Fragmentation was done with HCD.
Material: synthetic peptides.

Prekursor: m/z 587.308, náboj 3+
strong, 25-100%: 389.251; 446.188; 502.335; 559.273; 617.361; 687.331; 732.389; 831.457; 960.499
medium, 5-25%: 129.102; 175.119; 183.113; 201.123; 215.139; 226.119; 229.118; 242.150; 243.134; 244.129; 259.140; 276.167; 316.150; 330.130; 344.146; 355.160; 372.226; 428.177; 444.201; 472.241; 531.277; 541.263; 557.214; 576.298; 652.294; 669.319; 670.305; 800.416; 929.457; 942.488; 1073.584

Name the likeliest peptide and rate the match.
DKSDLQLEVDDLLTR, 99%

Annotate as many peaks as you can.
* 175.119 = y1
* 201.123 = int. DL-CO
* 215.139 = int. LT
* 226.119 = b2-H2O
* 229.118 = int. DL
* 242.150 = int. LQ
* 243.134 = int. LE
* 244.129 = b2
* 259.140 = y2-NH3
* 276.167 = y2
* 316.150 = int. SDL
* 330.130 = int. VDD
* 344.146 = int. EVD
* 372.226 = y3-NH3
* 389.251 = y3
* 428.177 = b4-H2O
* 446.188 = b4
* 472.241 = y8-NH3++
* 502.335 = y4
* 531.277 = a5
* 541.263 = b5-H2O
* 559.273 = b5
* 617.361 = y5
* 669.319 = b6-H2O
* 670.305 = b6-NH3
* 687.331 = b6
* 732.389 = y6
* 800.416 = b7
* 831.457 = y7
* 929.457 = b8
* 942.488 = y8-H2O
* 960.499 = y8
* 1073.584 = y9